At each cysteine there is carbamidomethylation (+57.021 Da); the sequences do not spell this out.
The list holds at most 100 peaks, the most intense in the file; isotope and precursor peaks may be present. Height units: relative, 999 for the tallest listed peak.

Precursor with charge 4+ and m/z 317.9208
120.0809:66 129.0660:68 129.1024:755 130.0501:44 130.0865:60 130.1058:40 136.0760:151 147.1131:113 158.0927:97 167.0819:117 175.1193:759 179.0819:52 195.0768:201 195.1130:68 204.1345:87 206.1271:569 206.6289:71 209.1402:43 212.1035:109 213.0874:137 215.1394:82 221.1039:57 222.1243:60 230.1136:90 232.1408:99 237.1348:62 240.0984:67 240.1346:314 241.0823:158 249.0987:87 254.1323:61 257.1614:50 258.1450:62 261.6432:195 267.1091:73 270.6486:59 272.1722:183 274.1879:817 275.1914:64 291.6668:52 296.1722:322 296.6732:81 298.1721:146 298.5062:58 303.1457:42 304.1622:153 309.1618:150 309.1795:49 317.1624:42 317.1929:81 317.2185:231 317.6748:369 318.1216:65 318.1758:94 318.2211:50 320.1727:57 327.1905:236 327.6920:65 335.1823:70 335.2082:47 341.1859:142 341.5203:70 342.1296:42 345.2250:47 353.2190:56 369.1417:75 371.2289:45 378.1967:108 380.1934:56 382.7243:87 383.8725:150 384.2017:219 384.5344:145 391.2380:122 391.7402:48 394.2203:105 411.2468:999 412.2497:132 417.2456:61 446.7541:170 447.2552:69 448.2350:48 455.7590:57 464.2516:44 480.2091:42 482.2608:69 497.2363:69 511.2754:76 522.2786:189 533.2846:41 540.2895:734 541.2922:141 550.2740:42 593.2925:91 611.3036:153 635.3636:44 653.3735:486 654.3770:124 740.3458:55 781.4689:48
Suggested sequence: TQEEKLEHVR
Estimated probability: 99%
Modified residues: none | Monoisotopic mass: 1267.6521 Da | Precursor error: +1.6 ppm | Bond coverage: 8 of 9 | Source protein: Tripartite motif-containing protein 55 (TRIM55, Q9BYV6) | Residues: 236-245 | Taxon: Homo sapiens
Annotated peaks: 175.12 [y1], 274.19 [y2], 411.25 [y3], 206.13 [y3++], 540.29 [y4], 270.65 [y4++], 653.37 [y5], 327.19 [y5++], 781.47 [y6], 391.24 [y6++], 455.76 [y7++], 230.11 [b2], 158.09 [y1-NH3], 257.16 [y2-NH3], 394.22 [y3-NH3], 522.28 [y4-H2O], 261.64 [y4-H2O++], 635.36 [y5-H2O], 382.72 [y6-NH3++], 446.75 [y7-H2O++], 511.28 [y8-H2O++], 212.10 [b2-H2O], 213.09 [b2-NH3], 342.13 [b3-NH3], 209.14 [internal HV-CO], 237.13 [internal HV], 240.13 [internal EK-H2O], 249.10 [internal EH-H2O], 258.15 [internal EK], 267.11 [internal EH], 353.22 [internal EKL-H2O], 371.23 [internal EKL], 380.19 [internal LEH], 206.63 [y3++ M+1], 275.19 [y2 M+1], 327.69 [y5++ M+1], 391.74 [y6++ M+1], 412.25 [y3 M+1], 447.26 [y7-H2O++ M+1], 541.29 [y4 M+1], 654.38 [y5 M+1]

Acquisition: Sample from Homo sapiens. Sample conditions: clinical group: histologically normal; time: fetal; material: heart; extract: basic reversed-phase peptide fractionation; method: basic reversed-phase fractionation, LTQ Orbitrap Elite; fraction: 15. Peptides were produced with trypsin as the protease. MS/MS fragmentation: HCD.